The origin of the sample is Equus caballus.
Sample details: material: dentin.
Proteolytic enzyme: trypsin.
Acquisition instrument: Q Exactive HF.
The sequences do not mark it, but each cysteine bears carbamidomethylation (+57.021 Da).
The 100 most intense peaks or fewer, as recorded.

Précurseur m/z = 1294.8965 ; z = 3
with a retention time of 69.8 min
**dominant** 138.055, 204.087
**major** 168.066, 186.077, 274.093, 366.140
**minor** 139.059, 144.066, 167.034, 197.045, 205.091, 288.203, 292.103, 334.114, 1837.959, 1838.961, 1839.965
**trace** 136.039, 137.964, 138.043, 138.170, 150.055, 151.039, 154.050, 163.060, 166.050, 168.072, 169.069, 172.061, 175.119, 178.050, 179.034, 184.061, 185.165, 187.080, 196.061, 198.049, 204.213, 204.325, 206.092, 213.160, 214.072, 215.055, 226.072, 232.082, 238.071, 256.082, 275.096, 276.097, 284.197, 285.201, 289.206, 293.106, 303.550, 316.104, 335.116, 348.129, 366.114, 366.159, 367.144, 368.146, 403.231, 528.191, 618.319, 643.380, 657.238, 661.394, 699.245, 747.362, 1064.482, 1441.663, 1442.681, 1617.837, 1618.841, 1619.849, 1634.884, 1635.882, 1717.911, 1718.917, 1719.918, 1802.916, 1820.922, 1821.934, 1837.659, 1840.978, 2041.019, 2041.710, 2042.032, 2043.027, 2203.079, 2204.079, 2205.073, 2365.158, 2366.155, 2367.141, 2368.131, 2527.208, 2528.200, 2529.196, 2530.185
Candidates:
- VLAITYLN[+2245.7990]ESQDLR isolated at M+2 | 90%
Mods: an N-glycan of composition HexNAc5Hex4NeuAc2 on N8 | Monoisotopic mass: 3879.6665 Da | From protein: Histidine-rich glycoprotein (hrg, A0A915VF08) | Position in protein: 110-123 | Precursor neutral mass: 3881.668 Da (M+2 peak) | Order not shown by the fragments: V1-L2, I4-E9, S10-D12
Ions assigned: 138.055 [HexNAc fragment oxonium], 139.059 [HexNAc fragment oxonium isotope], 144.066 [HexNAc fragment oxonium], 168.066 [HexNAc-2H2O oxonium], 169.069 [HexNAc-2H2O oxonium isotope], 175.119 [y1], 186.077 [HexNAc-H2O oxonium], 187.080 [HexNAc-H2O oxonium isotope], 204.087 [HexNAc oxonium], 205.091 [HexNAc oxonium isotope], 206.092 [HexNAc oxonium 2nd isotope], 213.160 [b2], 274.093 [NeuAc-H2O oxonium], 275.096 [NeuAc-H2O oxonium isotope], 276.097 [NeuAc-H2O oxonium 2nd isotope], 284.197 [b3], 285.201 [b3 isotope], 288.203 [y2], 289.206 [y2 isotope], 292.103 [NeuAc oxonium], 293.106 [NeuAc oxonium isotope], 366.140 [HexHexNAc oxonium], 367.144 [HexHexNAc oxonium isotope], 368.146 [HexHexNAc oxonium 2nd isotope], 528.191 [Hex2HexNAc oxonium], 618.319 [y5], 1634.884 [Y0], 1635.882 [Y0 isotope], 1837.959 [Y1], 1838.961 [Y1 isotope], 1839.965 [Y1 2nd isotope], 1840.978 [Y1 3rd isotope], 2041.019 [Y2], 2042.032 [Y2 isotope], 2043.027 [Y2 2nd isotope], 2203.079 [Y3], 2204.079 [Y3 isotope], 2205.073 [Y3 2nd isotope], 2365.158 [Y4], 2366.155 [Y4 isotope], 2367.141 [Y4 2nd isotope], 2368.131 [Y4 3rd isotope], 2527.208 [Y5], 2528.200 [Y5 isotope], 2529.196 [Y5 2nd isotope], 2530.185 [Y5 3rd isotope]